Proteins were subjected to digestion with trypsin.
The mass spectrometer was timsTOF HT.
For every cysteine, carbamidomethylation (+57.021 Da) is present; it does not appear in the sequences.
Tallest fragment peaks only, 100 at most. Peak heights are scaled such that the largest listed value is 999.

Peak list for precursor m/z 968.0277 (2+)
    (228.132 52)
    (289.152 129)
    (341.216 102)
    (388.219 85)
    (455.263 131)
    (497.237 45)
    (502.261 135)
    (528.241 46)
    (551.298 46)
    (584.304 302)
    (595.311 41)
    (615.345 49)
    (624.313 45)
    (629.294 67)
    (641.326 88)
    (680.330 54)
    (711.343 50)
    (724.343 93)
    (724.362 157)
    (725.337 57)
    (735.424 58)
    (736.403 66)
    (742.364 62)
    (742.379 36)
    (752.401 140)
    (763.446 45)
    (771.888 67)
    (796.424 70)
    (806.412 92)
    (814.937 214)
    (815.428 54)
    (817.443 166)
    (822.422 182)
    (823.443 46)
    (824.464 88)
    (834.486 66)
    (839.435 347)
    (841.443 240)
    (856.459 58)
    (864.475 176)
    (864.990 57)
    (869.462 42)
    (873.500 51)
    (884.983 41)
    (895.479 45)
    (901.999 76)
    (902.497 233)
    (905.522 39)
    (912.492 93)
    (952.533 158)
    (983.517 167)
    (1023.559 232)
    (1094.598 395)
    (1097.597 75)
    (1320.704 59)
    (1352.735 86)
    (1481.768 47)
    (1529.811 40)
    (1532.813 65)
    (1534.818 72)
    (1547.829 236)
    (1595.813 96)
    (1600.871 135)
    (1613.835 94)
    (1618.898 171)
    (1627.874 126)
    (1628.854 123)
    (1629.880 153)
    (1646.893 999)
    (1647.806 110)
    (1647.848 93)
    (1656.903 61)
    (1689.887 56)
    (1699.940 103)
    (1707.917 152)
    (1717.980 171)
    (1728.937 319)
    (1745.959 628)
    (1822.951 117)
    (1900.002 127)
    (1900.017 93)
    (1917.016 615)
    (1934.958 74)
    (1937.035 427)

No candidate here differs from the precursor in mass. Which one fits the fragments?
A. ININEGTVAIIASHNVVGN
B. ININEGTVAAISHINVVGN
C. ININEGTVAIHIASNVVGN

Candidate B. Matched b and y ions stand at 18 for A, 24 for B and 18 for C.

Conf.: 99%
Fragment ions: 289.152 -> y3, 388.219 -> y4, 502.261 -> y5, 615.345 -> y6, 752.401 -> y7, 839.435 -> y8, 952.533 -> y9, 1023.559 -> y10, 1094.598 -> y11, 1707.917 -> y17, 228.132 -> b2, 341.216 -> b3, 455.263 -> b4, 584.304 -> b5, 641.326 -> b6, 742.379 -> b7, 841.443 -> b8, 912.492 -> b9, 983.517 -> b10, 1320.704 -> b13, 1547.829 -> b15, 1646.893 -> b16, 1745.959 -> b17, 901.999 -> b18^2, 822.422 -> y8-17, 1689.887 -> y17-18, 724.362 -> b7-18, 725.337 -> b7-17, 823.443 -> b8-18, 1529.811 -> b15-18, 1628.854 -> b16-18, 1629.880 -> b16-17, 814.937 -> b16-18^2, 815.428 -> b16-17^2, 1728.937 -> b17-17, 864.475 -> b17-18^2, 1618.898 -> a16